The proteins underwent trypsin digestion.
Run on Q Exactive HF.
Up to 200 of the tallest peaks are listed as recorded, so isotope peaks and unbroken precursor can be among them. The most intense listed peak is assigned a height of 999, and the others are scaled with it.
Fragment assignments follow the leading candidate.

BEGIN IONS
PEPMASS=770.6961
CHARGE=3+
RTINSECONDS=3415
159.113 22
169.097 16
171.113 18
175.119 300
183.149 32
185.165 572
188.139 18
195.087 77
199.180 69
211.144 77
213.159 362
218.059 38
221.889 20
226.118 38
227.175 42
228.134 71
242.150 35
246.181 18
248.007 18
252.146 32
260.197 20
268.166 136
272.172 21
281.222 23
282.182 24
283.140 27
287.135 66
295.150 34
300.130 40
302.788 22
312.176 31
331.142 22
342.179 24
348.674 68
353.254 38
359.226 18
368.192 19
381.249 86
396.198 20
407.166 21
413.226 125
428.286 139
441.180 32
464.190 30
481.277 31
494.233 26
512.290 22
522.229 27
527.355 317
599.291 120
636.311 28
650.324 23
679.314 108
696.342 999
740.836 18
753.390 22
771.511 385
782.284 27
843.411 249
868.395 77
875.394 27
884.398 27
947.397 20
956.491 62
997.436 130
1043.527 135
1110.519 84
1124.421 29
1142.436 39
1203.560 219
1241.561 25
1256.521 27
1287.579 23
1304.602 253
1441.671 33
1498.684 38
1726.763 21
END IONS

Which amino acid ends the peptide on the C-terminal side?
Arginine, R.

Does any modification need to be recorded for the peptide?
Yep: carbamidomethylation on C5 and carbamidomethylation on C12.

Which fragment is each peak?
mz,ion
175.12,y1+ +R
312.18,y2+ +H
413.23,y3+ +T
599.29,y5+ +GE
696.34,y6+ +P
348.67,y6++
843.41,y7+ +F
956.49,y8+ +L
1043.53,y9+ +S
1203.56,y10+ +C[+57.0215]
1304.60,y11+ +T
1441.67,y12+ +H
1498.68,y13+ +G
884.40,y16++ +GPD
213.16,b2+ +VL
295.15,y2-NH3+
396.20,y3-NH3+
679.31,y6-NH3+
1287.58,y11-NH3+
740.84,y13-H2O++
875.39,y16-H2O++
185.17,a2+
171.11,internal LG
195.09,internal GH
199.18,internal LL-CO
218.06,internal GC[+57.0215]
227.18,internal LL
331.14,internal LGC[+57.0215]
407.17,internal PDGH
522.23,internal PGETH

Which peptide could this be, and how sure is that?
1. VLLGC[+57.0215]GPDGHTC[+57.0215]SLFPGETHR (confidence 99%)

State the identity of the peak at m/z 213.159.
At m/z 213.159: b2+, corresponding to the first 2 residues (VL), charge 1+.

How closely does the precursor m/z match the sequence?
From the calculated m/z, 770.6967, an error of -0.7 ppm follows.

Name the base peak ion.
That peak, m/z 696.342, is y6+: the last 6 residues (PGETHR), charge 1+.